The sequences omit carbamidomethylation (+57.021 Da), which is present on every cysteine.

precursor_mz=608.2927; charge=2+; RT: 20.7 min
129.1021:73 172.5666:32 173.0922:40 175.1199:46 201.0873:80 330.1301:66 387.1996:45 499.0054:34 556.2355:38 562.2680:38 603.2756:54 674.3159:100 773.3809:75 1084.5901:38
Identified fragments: y6 = 674.3159, b2 = 201.0873, y7 = 773.3809, b3 = 330.1301, y5 = 603.2756, y1 = 175.1199, y3 = 387.1996, a2 = 173.0922
Rank 1: AEEIVATDPN(deam)R
Assignment confidence: 98%
PTMs: deamidation on N10 | Theoretical neutral mass: 1214.5779 Da | Share of listed intensity explained: 67% | Bonds covered: 7 of 10 | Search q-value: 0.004

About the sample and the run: Proteolysis was carried out with trypsin. Fragmentation was carried out by HCD, with LTQ Orbitrap Elite as the instrument.